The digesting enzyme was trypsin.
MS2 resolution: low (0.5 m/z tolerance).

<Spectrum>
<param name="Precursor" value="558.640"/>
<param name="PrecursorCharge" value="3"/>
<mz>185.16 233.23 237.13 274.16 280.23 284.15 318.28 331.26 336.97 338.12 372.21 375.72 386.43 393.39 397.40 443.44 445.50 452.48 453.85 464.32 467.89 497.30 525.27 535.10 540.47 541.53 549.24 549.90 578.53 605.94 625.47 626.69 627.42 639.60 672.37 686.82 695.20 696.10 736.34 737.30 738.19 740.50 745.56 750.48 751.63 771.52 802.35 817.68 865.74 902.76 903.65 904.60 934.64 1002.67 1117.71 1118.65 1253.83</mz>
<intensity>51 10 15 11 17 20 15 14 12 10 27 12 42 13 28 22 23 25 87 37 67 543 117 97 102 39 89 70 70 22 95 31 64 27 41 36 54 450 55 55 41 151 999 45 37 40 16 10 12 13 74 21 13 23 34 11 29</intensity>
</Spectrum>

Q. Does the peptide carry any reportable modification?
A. Yes, as follows: a heavy SILAC label on K5 and a heavy SILAC label on K14.

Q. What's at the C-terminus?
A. The residue is lysine (K).

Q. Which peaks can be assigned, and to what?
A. b2 185.16; b7^2+ 386.43; y3 397.40; y7-18^2+ 443.44; y7^2+ 452.48; b8^2+ 467.89; y12^3+ 497.30; b9^2+ 525.27; y13^3+ 535.10; b5-17 540.47; b5-17 isotope 541.53; y5 625.47; y10^2+ 627.42; b11^2+ 639.60; b6 672.37; y11^2+ or b12^2+ 696.10; y6 740.50; y12^2+ 745.56; b7 771.52; y7 903.65; y7 isotope 904.60; b8 934.64; y8 1002.67; y9 1117.71; y9 isotope 1118.65; y10 1253.83

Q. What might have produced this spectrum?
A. AIVHK(+8.01)DVYDEVLEK(+8.01)
How sure: confident, 99%